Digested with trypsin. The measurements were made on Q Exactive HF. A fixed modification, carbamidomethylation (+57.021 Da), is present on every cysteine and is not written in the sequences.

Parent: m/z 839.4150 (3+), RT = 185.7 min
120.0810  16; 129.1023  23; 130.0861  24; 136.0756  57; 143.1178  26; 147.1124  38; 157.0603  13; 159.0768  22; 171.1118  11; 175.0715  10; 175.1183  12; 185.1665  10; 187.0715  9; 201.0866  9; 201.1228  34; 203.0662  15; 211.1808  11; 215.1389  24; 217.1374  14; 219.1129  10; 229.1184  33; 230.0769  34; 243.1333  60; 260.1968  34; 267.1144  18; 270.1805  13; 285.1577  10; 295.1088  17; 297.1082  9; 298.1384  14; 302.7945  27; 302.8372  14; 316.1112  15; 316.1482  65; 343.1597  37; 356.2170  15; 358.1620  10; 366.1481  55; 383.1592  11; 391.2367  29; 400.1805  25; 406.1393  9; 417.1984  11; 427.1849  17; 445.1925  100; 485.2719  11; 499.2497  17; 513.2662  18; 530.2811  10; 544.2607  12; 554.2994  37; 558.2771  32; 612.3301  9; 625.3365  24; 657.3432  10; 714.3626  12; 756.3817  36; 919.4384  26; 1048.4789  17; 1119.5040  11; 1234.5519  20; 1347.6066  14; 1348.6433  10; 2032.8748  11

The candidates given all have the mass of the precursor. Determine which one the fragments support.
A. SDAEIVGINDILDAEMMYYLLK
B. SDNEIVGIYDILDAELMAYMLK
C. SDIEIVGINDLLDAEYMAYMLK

C: SDIEIVGINDLLDAEYMAYMLK. In terms of matched b and y ions, the counts are 3 for A, 7 for B and 16 for C.

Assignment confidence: very high, 99%
Assignments: 445.19 is b4, 316.15 is b3, 243.13 is internal IE, 136.08 is Y immonium, 366.15 is internal YMA, 147.11 is y1, 554.30 is y4, 343.16 is internal IND, 756.38 is y6, 201.12 is internal DI-28, 230.08 is internal ND, 260.20 is y2, 229.12 is internal DI, 558.28 is b5, 391.24 is y3, 919.44 is y7, 143.12 is internal GI-28, 400.18 is internal GIND, 130.09 is y1-17, 215.14 is internal IE-28, 625.34 is y5, 129.10 is y1-18, 159.08 is internal DA-28, 1234.55 is y10, 267.11 is internal YM-28, 295.11 is internal YM, 427.18 is b4-18, 1048.48 is y8, 203.07 is b2, 356.22 is internal IEI, 316.11 is internal DAE, 298.14 is b3-18, 270.18 is internal IVG, 714.36 is b7, 417.20 is a4, 171.11 is internal GI, 1119.50 is y9, 285.16 is internal GIN, 175.07 is a2, 657.34 is b6, 530.28 is a5, 358.16 is internal DIE, 187.07 is internal DA, 201.09 is internal AE